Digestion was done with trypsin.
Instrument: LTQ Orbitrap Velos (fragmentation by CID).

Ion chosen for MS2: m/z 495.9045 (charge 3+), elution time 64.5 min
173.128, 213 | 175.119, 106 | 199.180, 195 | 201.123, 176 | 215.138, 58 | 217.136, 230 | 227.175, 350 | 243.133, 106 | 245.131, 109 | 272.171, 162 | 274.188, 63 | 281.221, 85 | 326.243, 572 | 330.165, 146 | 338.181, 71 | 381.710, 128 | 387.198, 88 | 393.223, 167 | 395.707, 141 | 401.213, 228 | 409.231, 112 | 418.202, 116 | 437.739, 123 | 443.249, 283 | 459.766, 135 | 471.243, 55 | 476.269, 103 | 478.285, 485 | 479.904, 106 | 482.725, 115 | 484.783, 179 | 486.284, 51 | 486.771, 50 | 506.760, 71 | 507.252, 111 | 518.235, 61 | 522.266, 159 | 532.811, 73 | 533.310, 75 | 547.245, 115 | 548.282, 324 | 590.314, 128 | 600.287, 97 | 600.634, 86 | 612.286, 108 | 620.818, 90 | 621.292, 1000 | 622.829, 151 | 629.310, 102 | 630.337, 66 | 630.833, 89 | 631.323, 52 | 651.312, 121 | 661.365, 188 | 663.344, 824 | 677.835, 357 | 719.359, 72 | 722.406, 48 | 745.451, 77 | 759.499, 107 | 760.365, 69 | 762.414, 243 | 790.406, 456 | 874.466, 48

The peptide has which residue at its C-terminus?
Arginine, R.

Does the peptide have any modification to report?
No modifications to list.

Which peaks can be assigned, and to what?
* 175.119 = y1
* 393.223 = y3
* 522.266 = y4
* 651.312 = y5
* 621.292 = y10^2+
* 677.835 = y11^2+
* 245.131 = b2
* 418.202 = b7^2+
* 482.725 = b8^2+
* 547.245 = b9^2+
* 612.286 = y10-18^2+
* 217.136 = a2

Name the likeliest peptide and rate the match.
1) MIEKDFAEEFAR, probability 0.99